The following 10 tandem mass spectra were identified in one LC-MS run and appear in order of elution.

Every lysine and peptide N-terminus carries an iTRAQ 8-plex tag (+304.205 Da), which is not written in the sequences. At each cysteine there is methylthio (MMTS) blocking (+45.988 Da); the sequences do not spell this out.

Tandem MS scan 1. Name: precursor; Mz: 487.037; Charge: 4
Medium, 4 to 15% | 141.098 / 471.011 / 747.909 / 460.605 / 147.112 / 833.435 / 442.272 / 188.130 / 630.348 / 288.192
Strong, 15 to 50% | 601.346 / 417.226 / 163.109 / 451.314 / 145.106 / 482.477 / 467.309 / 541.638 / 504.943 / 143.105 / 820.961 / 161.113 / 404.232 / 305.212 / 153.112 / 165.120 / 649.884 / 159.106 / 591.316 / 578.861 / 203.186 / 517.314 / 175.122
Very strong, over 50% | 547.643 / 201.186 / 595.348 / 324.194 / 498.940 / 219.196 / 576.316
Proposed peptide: RADADKNDK
Confidence: probable
Modifications: only the fixed ones
Elemental formula: C61[13C]21H141N24[15N]3O26
Monoisotopic mass: 1944.1157 Da
Matched intensity: 24%
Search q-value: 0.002
Explained peaks:
- y1+ +K, 451.314
- y6++, 649.884
- b3++ +RAD, 324.194
- b5+ +AD, 833.435
- b5++, 417.226
- b7+++ +KN, 460.605
- b8++ +D, 747.909
- b8+++, 498.940
- b3-NH3+, 630.348
- tag ion, 305.212

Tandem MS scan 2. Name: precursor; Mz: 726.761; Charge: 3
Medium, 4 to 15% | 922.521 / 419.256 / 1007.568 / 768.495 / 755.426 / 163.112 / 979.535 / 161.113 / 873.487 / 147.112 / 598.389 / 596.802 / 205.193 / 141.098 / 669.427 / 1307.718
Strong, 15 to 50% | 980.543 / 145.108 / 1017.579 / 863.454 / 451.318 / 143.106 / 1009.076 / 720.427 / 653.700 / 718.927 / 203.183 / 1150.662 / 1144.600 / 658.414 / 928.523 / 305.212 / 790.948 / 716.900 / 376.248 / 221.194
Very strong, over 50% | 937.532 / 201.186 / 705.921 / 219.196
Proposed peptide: RDTGEKDVAFK
Confidence: probable
Modifications: only the fixed ones
Elemental formula: C75[13C]21H160N25[15N]3O28
Monoisotopic mass: 2177.2572 Da
Matched intensity: 16%
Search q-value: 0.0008
Explained peaks:
- y1+ +K, 451.318
- y2+ +F, 598.389
- y3+ +A, 669.427
- y4+ +V, 768.495
- y6++ +KD, 658.414
- b5+, 863.454
- b8++ +KDV, 755.426
- b9++ +A, 790.948
- tag ion, 305.212

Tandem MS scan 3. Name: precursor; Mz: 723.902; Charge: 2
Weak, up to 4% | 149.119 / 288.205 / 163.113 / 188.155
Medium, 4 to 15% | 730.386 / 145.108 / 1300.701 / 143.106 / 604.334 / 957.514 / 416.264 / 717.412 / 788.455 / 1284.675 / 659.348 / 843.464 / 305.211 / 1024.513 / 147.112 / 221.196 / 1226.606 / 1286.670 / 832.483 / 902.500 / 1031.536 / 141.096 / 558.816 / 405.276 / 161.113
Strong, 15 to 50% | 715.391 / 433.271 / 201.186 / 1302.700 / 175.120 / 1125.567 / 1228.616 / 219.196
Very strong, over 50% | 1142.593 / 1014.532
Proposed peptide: QGNLANEQLR
Confidence: confident
Modifications: only the fixed ones
Elemental formula: C53[13C]7H103N20[15N]O20
Monoisotopic mass: 1445.7893 Da
Matched intensity: 61%
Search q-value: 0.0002
Explained peaks:
- y1+ +R, 175.120
- y2+ +L, 288.205
- y3+ +Q, 416.264
- y5+ +NE, 659.348
- y6+ +A, 730.386
- y7+ +L, 843.464
- y8+ +N, 957.514
- y9+ +G, 1014.532
- b1+ +Q, 433.271
- b3+ +GN, 604.334
- b4+ +L, 717.412
- b5+ +A, 788.455
- b6+ +N, 902.500
- b7+ +E, 1031.536
- b8-NH3+, 1142.593
- a1+, 405.276
- precursor-NH3++, 715.391
- tag ion, 305.211

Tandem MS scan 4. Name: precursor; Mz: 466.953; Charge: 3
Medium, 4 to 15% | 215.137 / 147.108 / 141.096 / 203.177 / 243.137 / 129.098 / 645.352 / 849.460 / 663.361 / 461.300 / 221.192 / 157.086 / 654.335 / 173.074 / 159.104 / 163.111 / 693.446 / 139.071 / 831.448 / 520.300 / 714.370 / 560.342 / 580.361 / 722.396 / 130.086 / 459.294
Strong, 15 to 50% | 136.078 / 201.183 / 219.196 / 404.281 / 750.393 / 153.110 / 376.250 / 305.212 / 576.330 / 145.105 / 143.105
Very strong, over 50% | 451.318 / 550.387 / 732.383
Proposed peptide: VGDSSVVK
Confidence: confident
Modifications: only the fixed ones
Elemental formula: C47[13C]14H107N15[15N]2O19
Monoisotopic mass: 1397.8340 Da
Matched intensity: 49%
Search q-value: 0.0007
Explained peaks:
- y1+ +K, 451.318
- y2+ +V, 550.387
- b1+ +V, 404.281
- b2+ +G, 461.300
- b3+ +D, 576.330
- b4+ +S, 663.361
- b5+ +S, 750.393
- b6+ +V, 849.460
- b4-H2O+, 645.352
- b5-H2O+, 732.383
- b6-H2O+, 831.448
- a5+, 722.396
- tag ion, 305.212

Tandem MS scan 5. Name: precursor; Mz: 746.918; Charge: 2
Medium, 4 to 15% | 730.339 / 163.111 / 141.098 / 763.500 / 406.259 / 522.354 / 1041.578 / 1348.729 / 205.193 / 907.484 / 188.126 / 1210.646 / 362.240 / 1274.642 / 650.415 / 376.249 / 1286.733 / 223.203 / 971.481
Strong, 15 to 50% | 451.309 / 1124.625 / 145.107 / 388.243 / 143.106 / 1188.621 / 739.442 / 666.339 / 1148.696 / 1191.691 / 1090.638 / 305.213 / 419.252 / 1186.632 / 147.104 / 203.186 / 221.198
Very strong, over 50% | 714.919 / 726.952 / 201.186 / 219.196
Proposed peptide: M[+15.9949]YDIQAK
Confidence: probable
Modifications: oxidation on M1
Elemental formula: C52[13C]14H109N15[15N]2O19S
Monoisotopic mass: 1491.8217 Da
Matched intensity: 23%
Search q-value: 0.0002
Explained peaks:
- y2+ +AK, 522.354
- y3+ +Q, 650.415
- y4+ +I, 763.500
- b3+ +M[+15.9949]YD, 730.339
- b5+ +IQ, 971.481
- b3-CH4SO+, 666.339
- b5-CH4SO+, 907.484
- precursor-CH4SO++, 714.919
- tag ion, 305.213

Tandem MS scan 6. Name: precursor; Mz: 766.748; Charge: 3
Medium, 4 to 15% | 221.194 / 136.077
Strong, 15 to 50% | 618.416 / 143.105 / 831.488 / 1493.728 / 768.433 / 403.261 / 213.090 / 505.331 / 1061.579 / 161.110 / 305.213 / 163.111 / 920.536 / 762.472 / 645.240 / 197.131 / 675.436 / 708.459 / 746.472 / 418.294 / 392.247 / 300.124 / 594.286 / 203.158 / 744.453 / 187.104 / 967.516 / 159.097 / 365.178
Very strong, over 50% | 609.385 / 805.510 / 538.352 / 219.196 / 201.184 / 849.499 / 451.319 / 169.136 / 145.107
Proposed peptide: SLLGSSPDSTEDPVASK
Confidence: confident
Modifications: only the fixed ones
Elemental formula: C84[13C]14H164N24[15N]2O36
Monoisotopic mass: 2297.2212 Da
Matched intensity: 64%
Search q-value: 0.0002
Explained peaks:
- y1+ +K, 451.319
- y2+ +S, 538.352
- y3+ +A, 609.385
- y4+ +V, 708.459
- y5+ +P, 805.510
- y5++, 403.261
- y6+ +D, 920.536
- b1+ +S, 392.247
- b2+ +L, 505.331
- b3+ +L, 618.416
- b4+ +G, 675.436
- b5+ +S, 762.472
- b6+ +S, 849.499
- b8+ +PD, 1061.579
- b12+, 1493.728
- b5-H2O+, 744.453
- b6-H2O+, 831.488
- internal PV-CO, 169.136
- internal PV, 197.131
- internal PD, 213.090
- internal PDSTED, 645.240
- tag ion, 305.213

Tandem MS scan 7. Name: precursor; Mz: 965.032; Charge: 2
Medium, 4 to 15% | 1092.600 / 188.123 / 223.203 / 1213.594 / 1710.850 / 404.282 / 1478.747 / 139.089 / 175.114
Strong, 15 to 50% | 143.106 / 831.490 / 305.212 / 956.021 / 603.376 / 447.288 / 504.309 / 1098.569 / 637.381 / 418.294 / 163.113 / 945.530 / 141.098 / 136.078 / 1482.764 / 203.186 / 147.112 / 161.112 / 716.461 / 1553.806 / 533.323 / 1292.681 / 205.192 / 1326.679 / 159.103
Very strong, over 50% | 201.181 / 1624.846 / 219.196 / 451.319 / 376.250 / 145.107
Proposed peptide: AAGVLDNFAEGEK
Confidence: confident
Modifications: only the fixed ones
Elemental formula: C71[13C]14H137N21[15N]2O27
Monoisotopic mass: 1928.0465 Da
Matched intensity: 46%
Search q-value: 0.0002
Explained peaks:
- y1+ +K, 451.319
- y3+ +GE, 637.381
- y7+, 1098.569
- y8+ +D, 1213.594
- y9+ +L, 1326.679
- y11+ +GV, 1482.764
- y12+ +A, 1553.806
- b1+ +A, 376.250
- b2+ +A, 447.288
- b3+ +G, 504.309
- b4+ +V, 603.376
- b5+ +L, 716.461
- b6+ +D, 831.490
- b7+ +N, 945.530
- b8+ +F, 1092.600
- b10+ +AE, 1292.681
- b12+ +GE, 1478.747
- precursor-H2O++, 956.021
- tag ion, 305.212

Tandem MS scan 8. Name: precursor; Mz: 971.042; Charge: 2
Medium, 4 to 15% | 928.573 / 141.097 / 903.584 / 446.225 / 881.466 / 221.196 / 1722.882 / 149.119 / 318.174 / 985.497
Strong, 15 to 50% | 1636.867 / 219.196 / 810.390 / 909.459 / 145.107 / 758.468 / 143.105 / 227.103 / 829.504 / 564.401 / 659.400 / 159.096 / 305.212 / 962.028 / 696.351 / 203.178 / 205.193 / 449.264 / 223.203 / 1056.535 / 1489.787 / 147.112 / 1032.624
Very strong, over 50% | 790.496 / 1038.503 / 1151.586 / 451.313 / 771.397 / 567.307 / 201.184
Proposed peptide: FDENVEIPEIK
Confidence: confident
Modifications: only the fixed ones
Elemental formula: C74[13C]14H141N19[15N]2O27
Monoisotopic mass: 1940.0716 Da
Matched intensity: 53%
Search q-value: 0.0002
Explained peaks:
- y1+ +K, 451.313
- y2+ +I, 564.401
- y4+ +PE, 790.496
- y5+ +I, 903.584
- y6+ +E, 1032.624
- b2+ +FD, 567.307
- b3+ +E, 696.351
- b4+ +N, 810.390
- b5+ +V, 909.459
- b6+ +E, 1038.503
- b7+ +I, 1151.586
- a5+, 881.466
- precursor-H2O++, 962.028
- internal PE, 227.103
- tag ion, 305.212

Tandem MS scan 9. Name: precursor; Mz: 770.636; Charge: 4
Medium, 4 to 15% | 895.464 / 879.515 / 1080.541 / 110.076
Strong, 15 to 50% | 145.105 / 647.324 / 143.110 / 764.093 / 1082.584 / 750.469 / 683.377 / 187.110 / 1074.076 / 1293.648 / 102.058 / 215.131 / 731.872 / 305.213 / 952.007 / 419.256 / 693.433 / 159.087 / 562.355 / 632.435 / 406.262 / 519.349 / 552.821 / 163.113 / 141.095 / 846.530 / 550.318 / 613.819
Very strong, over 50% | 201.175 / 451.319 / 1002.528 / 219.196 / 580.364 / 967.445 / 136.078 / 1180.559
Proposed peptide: NMGSTGDVNLYAQMIDDAEGLEK
Confidence: probable
Modifications: only the fixed ones
Elemental formula: C116[13C]14H211N33[15N]2O46S2
Monoisotopic mass: 3078.5099 Da
Matched intensity: 35%
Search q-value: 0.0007
Explained peaks:
- y1+ +K, 451.319
- y2+ +E, 580.364
- y4+ +GL, 750.469
- y5+ +E, 879.515
- b1+ +N, 419.256
- b7+, 967.445
- b9+ +VN, 1180.559
- b10+ +L, 1293.648
- y2-H2O+, 562.355
- immonium Y, 136.078
- tag ion, 305.213

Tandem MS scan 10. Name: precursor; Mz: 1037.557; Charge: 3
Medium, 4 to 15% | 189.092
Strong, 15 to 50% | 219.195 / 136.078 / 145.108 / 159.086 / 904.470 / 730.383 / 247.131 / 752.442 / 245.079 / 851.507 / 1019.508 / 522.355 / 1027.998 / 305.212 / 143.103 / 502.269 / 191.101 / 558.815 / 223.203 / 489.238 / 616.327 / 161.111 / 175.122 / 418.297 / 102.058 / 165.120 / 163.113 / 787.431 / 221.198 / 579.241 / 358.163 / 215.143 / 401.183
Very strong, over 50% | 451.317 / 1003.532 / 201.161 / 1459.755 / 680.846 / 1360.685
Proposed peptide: NLDQEVLDEVIVVSSDEAVETAK
Confidence: probable
Modifications: only the fixed ones
Elemental formula: C120[13C]14H224N32[15N]2O49
Monoisotopic mass: 3109.6492 Da
Matched intensity: 35%
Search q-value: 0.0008
Explained peaks:
- y1+ +K, 451.317
- y2+ +A, 522.355
- y4+ +ET, 752.442
- y5+ +V, 851.507
- b5+, 904.470
- b6+ +V, 1003.532
- b9+ +LDE, 1360.685
- b10+ +V, 1459.755
- internal LDE, 358.163
- tag ion, 305.212

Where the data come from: Species listed for the study: Lupinus albus and Lupinus mutabilis. Axes ground in liquid nitrogen, Tris buffer extraction, TCA/acetone precipitation, FASP digestion, iTRAQ 8plex labelling, pooled, high-pH reversed-phase fractionation (25 fractions), LC-MS/MS on Q Exactive. Conditions of this sample: material: embryonic axes; time: 96 h in vitro culture; medium: Heller medium. The protease used was trypsin. MS used: Q Exactive.